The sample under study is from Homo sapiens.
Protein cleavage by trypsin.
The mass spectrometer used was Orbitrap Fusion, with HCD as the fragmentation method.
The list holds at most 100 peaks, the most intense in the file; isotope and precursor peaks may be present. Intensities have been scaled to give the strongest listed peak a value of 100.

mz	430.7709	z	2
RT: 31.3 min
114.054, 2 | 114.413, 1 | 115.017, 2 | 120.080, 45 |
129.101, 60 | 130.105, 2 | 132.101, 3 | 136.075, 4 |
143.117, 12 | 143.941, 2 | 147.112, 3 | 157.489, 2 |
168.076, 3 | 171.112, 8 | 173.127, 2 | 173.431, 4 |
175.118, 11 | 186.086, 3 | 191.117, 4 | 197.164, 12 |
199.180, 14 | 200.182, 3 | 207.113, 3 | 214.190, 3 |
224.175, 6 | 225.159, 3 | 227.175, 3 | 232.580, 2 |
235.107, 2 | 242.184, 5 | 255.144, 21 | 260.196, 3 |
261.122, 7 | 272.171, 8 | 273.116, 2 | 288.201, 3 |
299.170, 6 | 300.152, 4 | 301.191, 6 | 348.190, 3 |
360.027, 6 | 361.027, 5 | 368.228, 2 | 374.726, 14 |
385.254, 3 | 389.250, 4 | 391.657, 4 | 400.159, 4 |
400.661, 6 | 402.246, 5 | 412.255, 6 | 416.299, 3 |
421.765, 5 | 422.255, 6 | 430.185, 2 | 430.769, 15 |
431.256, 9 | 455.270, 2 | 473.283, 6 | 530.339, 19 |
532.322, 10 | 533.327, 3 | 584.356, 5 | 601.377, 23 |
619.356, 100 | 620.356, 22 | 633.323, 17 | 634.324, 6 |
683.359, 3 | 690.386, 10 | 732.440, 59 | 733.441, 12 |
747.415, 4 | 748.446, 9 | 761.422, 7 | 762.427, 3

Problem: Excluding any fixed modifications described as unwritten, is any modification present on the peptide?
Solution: No, none.

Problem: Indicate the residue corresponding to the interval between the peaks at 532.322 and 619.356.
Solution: Gap: 87.034 | Match: serine (S) | Residue mass: 87.032

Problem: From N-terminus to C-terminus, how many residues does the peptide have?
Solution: 7 residues long.

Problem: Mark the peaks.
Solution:
175.118  y1 +R
272.171  y2 +P
385.254  y3 +L
532.322  y4 +F
619.356  y5 +S
732.440  y6 +L
242.184  b2 +KL
255.144  y2-NH3
368.228  y3-NH3
224.175  b2-H2O
225.159  b2-NH3
214.190  a2
421.765  prec-H2O 2+
422.255  prec-NH3 2+
430.769  prec 2+
207.113  internal SF-CO
235.107  internal SF
348.190  internal LSF
120.080  imm. F
533.327  y4 13C
620.356  y5 13C
733.441  y6 13C

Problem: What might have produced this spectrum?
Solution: KLSFLPR
P(correct): 99%

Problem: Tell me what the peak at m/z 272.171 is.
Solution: The identity of the m/z 272.171 peak is y2: the last 2 residues (PR), charge 1+.

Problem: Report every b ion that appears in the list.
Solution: b2.

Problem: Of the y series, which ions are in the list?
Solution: y1, y2, y3, y4, y5 and y6.